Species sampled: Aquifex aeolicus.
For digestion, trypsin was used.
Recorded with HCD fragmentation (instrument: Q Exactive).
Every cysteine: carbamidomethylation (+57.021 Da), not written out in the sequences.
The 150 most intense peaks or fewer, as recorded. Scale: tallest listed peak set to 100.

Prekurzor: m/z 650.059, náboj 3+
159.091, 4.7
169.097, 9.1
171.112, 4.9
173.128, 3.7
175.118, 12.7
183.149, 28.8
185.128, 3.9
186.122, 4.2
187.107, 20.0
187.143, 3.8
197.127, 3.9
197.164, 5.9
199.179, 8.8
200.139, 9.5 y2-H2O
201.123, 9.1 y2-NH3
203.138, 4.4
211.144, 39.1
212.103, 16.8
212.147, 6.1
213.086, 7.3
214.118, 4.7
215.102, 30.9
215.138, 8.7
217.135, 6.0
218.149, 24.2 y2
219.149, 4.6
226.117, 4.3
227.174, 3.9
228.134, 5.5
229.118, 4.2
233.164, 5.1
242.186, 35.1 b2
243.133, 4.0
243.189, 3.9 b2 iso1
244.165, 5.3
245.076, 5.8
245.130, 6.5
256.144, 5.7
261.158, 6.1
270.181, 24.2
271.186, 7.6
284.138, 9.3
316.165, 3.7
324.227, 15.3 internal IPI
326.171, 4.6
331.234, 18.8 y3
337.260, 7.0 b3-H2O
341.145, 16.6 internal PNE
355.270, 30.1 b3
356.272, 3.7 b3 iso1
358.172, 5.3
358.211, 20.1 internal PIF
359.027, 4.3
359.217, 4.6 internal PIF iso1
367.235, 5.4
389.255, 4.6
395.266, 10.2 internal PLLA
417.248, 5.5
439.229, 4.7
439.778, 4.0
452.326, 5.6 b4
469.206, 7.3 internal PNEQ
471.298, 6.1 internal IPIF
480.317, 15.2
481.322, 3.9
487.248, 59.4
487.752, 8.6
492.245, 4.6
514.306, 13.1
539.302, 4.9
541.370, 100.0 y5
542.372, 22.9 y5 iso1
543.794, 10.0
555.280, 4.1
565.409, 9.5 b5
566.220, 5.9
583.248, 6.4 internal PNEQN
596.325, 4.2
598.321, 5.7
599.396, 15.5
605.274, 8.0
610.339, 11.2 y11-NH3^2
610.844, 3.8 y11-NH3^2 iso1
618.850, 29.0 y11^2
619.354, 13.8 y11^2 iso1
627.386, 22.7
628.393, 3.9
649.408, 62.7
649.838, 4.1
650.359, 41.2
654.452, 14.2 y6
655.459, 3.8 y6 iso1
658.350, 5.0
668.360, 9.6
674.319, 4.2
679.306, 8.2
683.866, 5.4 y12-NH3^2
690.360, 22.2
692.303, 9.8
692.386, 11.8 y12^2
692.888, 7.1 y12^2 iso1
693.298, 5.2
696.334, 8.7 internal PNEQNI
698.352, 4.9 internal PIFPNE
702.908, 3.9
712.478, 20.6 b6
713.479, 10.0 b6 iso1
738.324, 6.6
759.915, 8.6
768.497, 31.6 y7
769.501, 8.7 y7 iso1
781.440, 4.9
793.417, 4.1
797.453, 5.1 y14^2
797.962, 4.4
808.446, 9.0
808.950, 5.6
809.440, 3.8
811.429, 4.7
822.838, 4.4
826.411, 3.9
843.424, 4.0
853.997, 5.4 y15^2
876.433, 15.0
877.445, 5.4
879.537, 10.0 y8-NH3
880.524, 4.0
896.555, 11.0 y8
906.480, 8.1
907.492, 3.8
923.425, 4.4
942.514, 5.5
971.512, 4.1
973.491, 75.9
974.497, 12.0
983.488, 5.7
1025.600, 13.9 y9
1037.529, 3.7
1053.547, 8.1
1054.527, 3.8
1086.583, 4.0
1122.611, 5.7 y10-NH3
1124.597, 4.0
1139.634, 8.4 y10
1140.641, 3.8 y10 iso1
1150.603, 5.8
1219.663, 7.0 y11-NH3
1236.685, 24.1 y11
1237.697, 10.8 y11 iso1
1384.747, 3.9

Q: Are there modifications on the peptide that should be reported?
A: No, nothing to report.

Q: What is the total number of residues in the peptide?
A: It has 17 residues.

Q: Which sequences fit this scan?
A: {"IKIPIFPNEQNIPLLAK": 0.99}

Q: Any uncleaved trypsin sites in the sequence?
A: Uncut after K2; total 1.

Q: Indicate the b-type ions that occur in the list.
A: b2, b3, b4, b5 and b6.

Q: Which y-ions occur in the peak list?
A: y2, y3, y5, y6, y7, y8, y9, y10, y11, y12, y14 and y15.